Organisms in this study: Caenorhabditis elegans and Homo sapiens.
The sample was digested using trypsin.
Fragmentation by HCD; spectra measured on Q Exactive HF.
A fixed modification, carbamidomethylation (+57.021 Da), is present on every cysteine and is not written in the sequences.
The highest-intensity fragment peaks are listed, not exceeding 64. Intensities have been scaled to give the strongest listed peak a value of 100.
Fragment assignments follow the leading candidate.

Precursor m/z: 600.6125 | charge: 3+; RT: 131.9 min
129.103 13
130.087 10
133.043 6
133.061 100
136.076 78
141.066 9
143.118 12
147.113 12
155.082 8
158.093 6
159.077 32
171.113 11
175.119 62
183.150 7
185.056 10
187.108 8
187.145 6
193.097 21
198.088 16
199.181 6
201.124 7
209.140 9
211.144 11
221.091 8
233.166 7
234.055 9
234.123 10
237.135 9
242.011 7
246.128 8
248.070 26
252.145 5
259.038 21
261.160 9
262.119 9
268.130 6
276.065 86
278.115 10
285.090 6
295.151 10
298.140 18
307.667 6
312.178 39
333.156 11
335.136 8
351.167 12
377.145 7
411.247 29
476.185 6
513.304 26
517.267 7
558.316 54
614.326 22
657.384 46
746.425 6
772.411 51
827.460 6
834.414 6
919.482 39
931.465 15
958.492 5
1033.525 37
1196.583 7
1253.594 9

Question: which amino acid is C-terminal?
R, arginine.

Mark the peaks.
- 175.119: y1
- 312.178: y2
- 411.247: y3
- 558.316: y4
- 657.384: y5
- 772.411: y6
- 919.482: y7
- 1033.525: y8
- 517.267: y8 2+
- 1196.583: y9
- 276.065: b2
- 158.093: y1-NH3
- 295.151: y2-NH3
- 248.070: a2
- 141.066: internal-GT-H2O
- 143.118: internal-LG-CO
- 159.077: internal-GT
- 171.113: internal-LG
- 193.097: internal-GY-CO
- 209.140: internal-VH-CO
- 221.091: internal-GY
- 234.123: internal-NF-CO
- 237.135: internal-VH
- 262.119: internal-NF
- 278.115: internal-YN
- 335.136: internal-GYN
- 377.145: internal-NFD
- 133.043: C(cam) immonium
- 136.076: Y immonium

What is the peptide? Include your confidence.
#1 DCLGTGYNFDVFVHR, probability 99%

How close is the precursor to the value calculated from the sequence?
The calculated value is m/z 600.6105, and the resulting error is +3.3 ppm.

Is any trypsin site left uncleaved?
None.